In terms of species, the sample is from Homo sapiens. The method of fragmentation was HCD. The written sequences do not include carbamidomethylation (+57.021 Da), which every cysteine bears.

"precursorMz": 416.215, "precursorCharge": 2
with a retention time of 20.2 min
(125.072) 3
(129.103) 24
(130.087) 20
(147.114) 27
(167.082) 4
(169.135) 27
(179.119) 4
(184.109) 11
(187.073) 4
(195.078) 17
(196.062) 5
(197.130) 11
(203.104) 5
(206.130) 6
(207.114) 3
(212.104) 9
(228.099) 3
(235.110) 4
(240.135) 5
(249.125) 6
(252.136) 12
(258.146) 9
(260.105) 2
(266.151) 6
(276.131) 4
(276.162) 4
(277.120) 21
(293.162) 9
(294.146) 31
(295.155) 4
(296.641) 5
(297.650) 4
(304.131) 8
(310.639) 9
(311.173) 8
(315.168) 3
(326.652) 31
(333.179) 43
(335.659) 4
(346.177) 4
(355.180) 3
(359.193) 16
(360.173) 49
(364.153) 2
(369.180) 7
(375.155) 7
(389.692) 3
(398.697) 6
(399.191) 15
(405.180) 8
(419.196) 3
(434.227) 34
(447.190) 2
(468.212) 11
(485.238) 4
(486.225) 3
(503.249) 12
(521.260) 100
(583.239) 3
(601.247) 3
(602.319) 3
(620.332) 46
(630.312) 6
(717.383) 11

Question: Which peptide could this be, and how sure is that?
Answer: NPVSTGEK
P(correct): 0.99

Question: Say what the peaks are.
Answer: 147.114 y(1), 333.179 y(3), 434.227 y(4), 521.260 y(5), 620.332 y(6), 717.383 y(7), 359.193 y(7)(2+), 212.104 b(2), 311.173 b(3), 129.103 y(1)-H2O, 130.087 y(1)-NH3, 258.146 y(2)-H2O, 315.168 y(3)-H2O, 503.249 y(5)-H2O, 602.319 y(6)-H2O, 195.078 b(2)-NH3, 293.162 b(3)-H2O, 294.146 b(3)-NH3, 184.109 a(2), 169.135 int(PV-CO), 187.073 int(GE), 197.130 int(PV), 375.155 int(STGE)

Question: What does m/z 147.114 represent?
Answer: The ion y(1) accounts for m/z 147.114: the last residue (K), charge 1+.

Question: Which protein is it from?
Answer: ICOS ligand (ICOSLG, O75144), residues 245 to 252.

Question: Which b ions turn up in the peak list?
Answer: b2 and b3.